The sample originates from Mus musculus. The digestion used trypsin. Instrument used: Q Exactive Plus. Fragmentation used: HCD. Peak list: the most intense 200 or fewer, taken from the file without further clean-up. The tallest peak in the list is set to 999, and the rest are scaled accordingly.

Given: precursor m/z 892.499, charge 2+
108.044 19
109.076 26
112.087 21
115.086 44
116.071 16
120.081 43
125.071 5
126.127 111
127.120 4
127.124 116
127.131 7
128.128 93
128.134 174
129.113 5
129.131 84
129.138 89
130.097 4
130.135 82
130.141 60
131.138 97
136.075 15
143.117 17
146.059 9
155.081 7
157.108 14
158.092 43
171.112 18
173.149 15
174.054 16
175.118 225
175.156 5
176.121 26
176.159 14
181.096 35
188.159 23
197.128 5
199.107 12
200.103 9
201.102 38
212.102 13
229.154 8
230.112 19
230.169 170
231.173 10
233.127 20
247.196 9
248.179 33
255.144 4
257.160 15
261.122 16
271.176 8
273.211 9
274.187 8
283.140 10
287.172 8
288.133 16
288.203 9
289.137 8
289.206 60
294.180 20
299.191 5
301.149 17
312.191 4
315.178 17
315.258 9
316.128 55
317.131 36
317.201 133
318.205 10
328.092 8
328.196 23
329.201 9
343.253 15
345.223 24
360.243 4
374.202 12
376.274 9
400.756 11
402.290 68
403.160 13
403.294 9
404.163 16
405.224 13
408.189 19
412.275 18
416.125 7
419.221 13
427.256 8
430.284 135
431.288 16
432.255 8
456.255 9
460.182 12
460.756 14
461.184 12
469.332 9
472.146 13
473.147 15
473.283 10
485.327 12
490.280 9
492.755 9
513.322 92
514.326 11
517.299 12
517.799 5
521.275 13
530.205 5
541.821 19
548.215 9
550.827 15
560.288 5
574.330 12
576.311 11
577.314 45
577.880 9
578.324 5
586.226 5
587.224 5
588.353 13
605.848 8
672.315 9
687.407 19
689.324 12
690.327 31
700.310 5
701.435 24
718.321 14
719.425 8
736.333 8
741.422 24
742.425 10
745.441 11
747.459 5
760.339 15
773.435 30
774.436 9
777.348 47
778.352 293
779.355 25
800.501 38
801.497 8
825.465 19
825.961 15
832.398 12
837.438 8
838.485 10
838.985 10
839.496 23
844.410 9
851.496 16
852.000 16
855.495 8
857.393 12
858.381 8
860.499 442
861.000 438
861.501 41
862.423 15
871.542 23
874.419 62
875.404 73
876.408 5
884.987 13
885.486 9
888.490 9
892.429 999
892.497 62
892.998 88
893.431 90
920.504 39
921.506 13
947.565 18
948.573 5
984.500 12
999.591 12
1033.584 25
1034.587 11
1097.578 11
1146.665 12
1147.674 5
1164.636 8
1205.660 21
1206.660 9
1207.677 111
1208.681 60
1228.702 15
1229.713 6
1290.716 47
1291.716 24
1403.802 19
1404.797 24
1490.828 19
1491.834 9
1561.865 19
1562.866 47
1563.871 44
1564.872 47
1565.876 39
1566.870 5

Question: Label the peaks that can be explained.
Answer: 175.118 is y(1); 274.187 is y(2); 345.223 is y(3); 473.283 is y(4); 574.330 is y(5); 687.407 is y(6); 800.501 is y(7); 400.756 is y(7)++; 947.565 is y(8); 1207.677 is y(10); 317.201 is b(1); 430.284 is b(2); 577.314 is b(3); 837.438 is b(5); 984.500 is b(6); 1097.578 is b(7); 157.108 is y(1)-H2O; 158.092 is y(1)-NH3; 257.160 is y(2)-NH3; 328.196 is y(3)-NH3; 456.255 is y(4)-NH3; 1290.716 is y(11)-CH4SO; 1403.802 is y(12)-CH4SO; 412.275 is b(2)-H2O; 513.322 is b(3)-CH4SO; 773.435 is b(5)-CH4SO; 920.504 is b(6)-CH4SO; 1033.584 is b(7)-CH4SO; 1146.665 is b(8)-CH4SO; 289.206 is a(1); 402.290 is a(2); 860.499 is precursor-CH4SO++; 892.497 is precursor++; 283.140 is internal TQA-H2O; 301.149 is internal TQA; 408.189 is internal PYF; 521.275 is internal PYFL; 112.087 is imm. R-NH3; 120.081 is imm. F; 129.113 is imm. R; 136.075 is imm. Y; 230.169 is whole tag; 126.127 is reporter; 127.120 is reporter; 127.124 is reporter; 127.131 is reporter; 128.128 is reporter; 128.134 is reporter; 129.131 is reporter; 129.138 is reporter; 130.135 is reporter; 130.141 is reporter; 131.138 is reporter; 176.121 is y(1) isotope; 231.173 is whole tag isotope; 318.205 is b(1) isotope; 329.201 is y(3)-NH3 isotope; 403.294 is a(2) isotope; 431.288 is b(2) isotope; 514.326 is b(3)-CH4SO isotope; 774.436 is b(5)-CH4SO isotope; 801.497 is y(7) isotope; 861.000 is precursor-CH4SO++ isotope; 861.501 is precursor-CH4SO++ 2nd isotope; 892.998 is precursor++ isotope; 921.506 is b(6)-CH4SO isotope; 948.573 is y(8) isotope; 1034.587 is b(7)-CH4SO isotope; 1147.674 is b(8)-CH4SO isotope; 1208.681 is y(10) isotope; 1291.716 is y(11)-CH4SO isotope; 1404.797 is y(12)-CH4SO isotope

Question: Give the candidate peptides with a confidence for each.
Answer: [TMT6plex]-SLM[Oxidation]PYFLLTQAVR
Chance of being right: 99%

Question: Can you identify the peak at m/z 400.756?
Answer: The ion y(7)++ gives the peak at m/z 400.756; it corresponds to the last 7 residues (LLTQAVR), charge 2+.

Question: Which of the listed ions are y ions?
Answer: y1, y2, y3, y4, y5, y6, y7, y8 and y10.

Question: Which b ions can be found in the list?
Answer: b1, b2, b3, b5, b6 and b7.